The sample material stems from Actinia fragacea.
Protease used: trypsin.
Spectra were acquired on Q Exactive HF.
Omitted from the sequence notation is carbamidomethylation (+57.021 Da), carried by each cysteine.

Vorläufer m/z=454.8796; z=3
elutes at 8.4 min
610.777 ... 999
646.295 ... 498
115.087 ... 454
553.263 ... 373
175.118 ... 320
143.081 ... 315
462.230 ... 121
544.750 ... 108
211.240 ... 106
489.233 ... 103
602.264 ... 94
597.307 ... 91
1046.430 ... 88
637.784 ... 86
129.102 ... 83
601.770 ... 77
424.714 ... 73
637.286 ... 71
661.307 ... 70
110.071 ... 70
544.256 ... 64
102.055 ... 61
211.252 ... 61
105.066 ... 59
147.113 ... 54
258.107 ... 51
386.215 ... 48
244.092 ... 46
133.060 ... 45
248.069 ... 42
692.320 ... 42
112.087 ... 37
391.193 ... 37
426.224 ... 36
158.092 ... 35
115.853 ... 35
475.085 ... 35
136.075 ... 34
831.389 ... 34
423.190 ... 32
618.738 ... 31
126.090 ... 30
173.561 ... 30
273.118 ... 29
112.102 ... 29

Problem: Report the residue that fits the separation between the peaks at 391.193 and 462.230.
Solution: Measured gap 71.037 versus residue mass 71.037: a match to alanine (A).

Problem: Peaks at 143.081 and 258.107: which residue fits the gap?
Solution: Between the peaks lies a gap of 115.026, matching aspartate (D), for which the residue mass is 115.027.

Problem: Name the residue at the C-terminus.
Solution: That is arginine (R).

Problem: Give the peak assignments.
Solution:
imm(E)	102.055
imm(R-NH3)	112.087
a2	115.087
b2	143.081
y1-NH3	158.092
y1	175.118
internal-DQ	244.092
b3	258.107
y2-NH3	273.118
y3	391.193
y7++	424.714
y4	462.230
y8++	489.233
y9-H2O++	544.256
y9-NH3++	544.750
y9++	553.263
y10-H2O++	601.770
y10-NH3++	602.264
y10++	610.777
y11-H2O++	637.286
y11-NH3++	637.784
y11++	646.295
y6	692.320
y7-NH3	831.389

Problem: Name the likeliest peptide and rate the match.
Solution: AADQERTEATDR (very high, 99%)

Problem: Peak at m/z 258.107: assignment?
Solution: It is b3 at m/z 258.107: the first 3 residues (AAD), charge 1+.

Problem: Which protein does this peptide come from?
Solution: Myosin heavy chain, striated muscle-like isoform X1 (LOC116299520, A0A6P8IE54, Actinia tenebrosa), residues 1691 to 1702.

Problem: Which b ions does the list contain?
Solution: b2 and b3.

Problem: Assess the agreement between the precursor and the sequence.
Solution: The error is -0.1 ppm relative to the theoretical m/z of 454.8797.